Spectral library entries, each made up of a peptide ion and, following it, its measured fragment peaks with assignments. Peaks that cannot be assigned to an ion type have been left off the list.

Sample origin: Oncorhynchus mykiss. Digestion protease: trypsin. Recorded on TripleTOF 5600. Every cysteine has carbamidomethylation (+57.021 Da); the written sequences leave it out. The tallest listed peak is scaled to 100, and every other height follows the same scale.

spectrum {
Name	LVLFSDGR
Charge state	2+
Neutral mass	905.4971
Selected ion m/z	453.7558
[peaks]
* 213.163 | 27.59 b2
* 232.142 | 8.87 y2
* 326.250 | 6.51 b3
* 434.203 | 22.89 y4
* 581.274 | 43.53 y5
* 694.356 | 100.00 y6
* 793.427 | 13.88 y7
}
Assignment confidence: 99%

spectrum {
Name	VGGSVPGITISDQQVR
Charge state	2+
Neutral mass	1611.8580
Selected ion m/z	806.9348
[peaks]
* 214.122 | 1.78 b3
* 268.163 | 2.96 int PGI
* 283.139 | 10.27 b4-H2O
* 301.153 | 12.46 b4
* 372.226 | 8.96 a5
* 382.206 | 5.32 b5-H2O
* 400.216 | 3.51 b5
* 513.274 | 2.10 y4-NH3
* 530.305 | 11.88 y4
* 607.326 | 8.48 y11^2
* 645.322 | 2.37 y5
* 732.362 | 11.85 y6
* 845.441 | 6.63 y7
* 946.506 | 18.95 y8
* 1116.604 | 8.28 y10
* 1213.641 | 100.00 y11
}
Assignment confidence: 99%

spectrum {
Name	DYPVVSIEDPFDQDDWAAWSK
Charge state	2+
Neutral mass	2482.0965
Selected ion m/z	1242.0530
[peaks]
* 234.140 | 19.34 y2
* 251.102 | 43.02 a2
* 279.098 | 29.93 b2
* 296.197 | 33.11 int PVV
* 360.153 | 19.68 int DPF
* 376.148 | 71.63 b3
* 383.225 | 22.08 int PVVS
* 420.227 | 29.66 y3
* 447.223 | 9.75 a4
* 475.215 | 31.57 b4
* 491.260 | 11.54 y4
* 574.292 | 24.63 b5
* 603.243 | 29.13 int PFDQD
* 661.331 | 11.17 b6
* 718.263 | 29.66 int PFDQDD
* 748.380 | 27.98 y6
* 863.399 | 10.12 y7
* 1221.521 | 17.81 y10
* 1465.623 | 100.00 y12
}
Assignment confidence: 99%

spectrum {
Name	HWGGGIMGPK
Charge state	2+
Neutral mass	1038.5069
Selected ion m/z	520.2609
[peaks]
* 244.167 | 20.38 y2
* 296.151 | 33.21 a2
* 301.189 | 22.31 y3
* 324.146 | 31.54 b2
* 350.172 | 16.49 y8-NH3^2
* 432.231 | 18.39 y4
* 608.297 | 7.21 b6
* 659.366 | 7.30 y7
* 716.374 | 100.00 y8
* 796.354 | 8.20 b8
* 902.455 | 70.81 y9
}
Assignment confidence: 99%